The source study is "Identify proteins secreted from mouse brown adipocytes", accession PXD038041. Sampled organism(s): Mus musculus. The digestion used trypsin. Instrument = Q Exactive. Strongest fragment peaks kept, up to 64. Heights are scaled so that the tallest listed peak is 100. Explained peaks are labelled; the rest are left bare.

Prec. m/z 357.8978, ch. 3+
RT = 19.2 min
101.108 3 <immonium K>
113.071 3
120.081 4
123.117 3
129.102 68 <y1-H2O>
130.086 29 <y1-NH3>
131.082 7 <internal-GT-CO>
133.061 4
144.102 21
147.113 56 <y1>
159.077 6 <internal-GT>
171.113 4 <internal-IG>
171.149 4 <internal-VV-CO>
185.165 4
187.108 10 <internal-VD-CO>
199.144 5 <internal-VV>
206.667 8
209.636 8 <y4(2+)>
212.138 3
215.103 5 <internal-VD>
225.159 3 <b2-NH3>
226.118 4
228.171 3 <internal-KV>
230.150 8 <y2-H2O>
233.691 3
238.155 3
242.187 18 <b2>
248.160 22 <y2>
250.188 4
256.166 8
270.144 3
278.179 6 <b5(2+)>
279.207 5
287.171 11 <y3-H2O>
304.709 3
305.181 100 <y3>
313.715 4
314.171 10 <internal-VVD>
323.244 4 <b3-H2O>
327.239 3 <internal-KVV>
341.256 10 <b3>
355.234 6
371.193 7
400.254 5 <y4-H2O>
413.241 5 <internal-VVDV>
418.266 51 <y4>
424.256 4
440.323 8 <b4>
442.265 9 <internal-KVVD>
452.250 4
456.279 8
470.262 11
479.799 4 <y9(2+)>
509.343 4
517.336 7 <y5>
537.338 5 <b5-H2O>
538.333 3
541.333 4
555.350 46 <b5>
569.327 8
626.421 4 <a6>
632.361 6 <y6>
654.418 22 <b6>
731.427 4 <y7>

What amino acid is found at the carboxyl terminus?
Lysine, i.e. K.

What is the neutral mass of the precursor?
Evaluating 3 × (m/z − 1.00728) gives 1070.672 Da.

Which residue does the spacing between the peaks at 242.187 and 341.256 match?
For a gap of 99.069, the match is valine (V), with residue mass 99.068.

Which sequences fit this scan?
LKVVDVIGTK
Estimated probability: 0.99
Runners-up: -